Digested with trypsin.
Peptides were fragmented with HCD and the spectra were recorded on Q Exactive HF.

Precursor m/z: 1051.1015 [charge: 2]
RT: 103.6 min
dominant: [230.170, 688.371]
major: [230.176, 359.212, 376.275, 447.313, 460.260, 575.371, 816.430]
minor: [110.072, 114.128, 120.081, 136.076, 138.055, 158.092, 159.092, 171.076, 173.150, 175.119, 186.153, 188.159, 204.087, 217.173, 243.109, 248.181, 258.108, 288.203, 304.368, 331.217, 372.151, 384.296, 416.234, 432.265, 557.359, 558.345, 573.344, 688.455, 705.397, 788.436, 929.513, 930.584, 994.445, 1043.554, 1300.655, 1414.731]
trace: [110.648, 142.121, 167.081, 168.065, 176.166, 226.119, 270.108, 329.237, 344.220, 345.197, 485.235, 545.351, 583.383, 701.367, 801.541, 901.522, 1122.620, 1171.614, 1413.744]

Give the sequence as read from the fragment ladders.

Charge 2+ and m/z 1051.1015 put the neutral mass of the precursor at 2100.188 Da.

Reading from the C-terminal end, the y series starts at water plus a proton (19.018):
y1 376.275: +357.257 = K(+229.16)
y2 447.313: +71.038 = A
y3 575.371: +128.058 = Q
y4 688.455: +113.084 = L/I
y5 801.541: +113.086 = L/I
y6 930.584: +129.043 = E
Going from the last y ion to the whole peptide (MH+): 1170.61 = a gap, left open

b ladder, starting at 1.007 for a proton, read from the N-terminus:
b1 359.212: +358.205 = E with the terminal +229.16
b2 460.260: +101.048 = T
b3 573.344: +113.084 = L/I
b4 688.371: +115.027 = D
b5 816.430: +128.059 = Q
b6 929.513: +113.083 = L/I
b7 1043.554: +114.041 = N
b8 1171.614: +128.060 = Q
b9 1300.655: +129.041 = E
b10 1413.744: +113.089 = L/I

Calculated mass 2100.183 Da; matched peptide [TMT6plex]-ETLDQINQELIQAK[TMT6plex]. Note that the steps do not separate L from I.

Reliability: confident, 99%
Fragment matches:
y1: 376.275
y2: 447.313
y3: 575.371
y4: 688.455
y5: 801.541
y6: 930.584
b1: 359.212
b2: 460.260
b3: 573.344
b4: 688.371
b5: 816.430
b6: 929.513
b7: 1043.554
b8: 1171.614
b9: 1300.655
b10: 1413.744
y3-H2O: 557.359
y3-NH3: 558.345
a1: 331.217
a2: 432.265
a3: 545.351
a5: 788.436
a6: 901.522
internal NQ: 243.109
internal QE: 258.108
internal NQE: 372.151
internal INQE: 485.235
whole tag: 230.170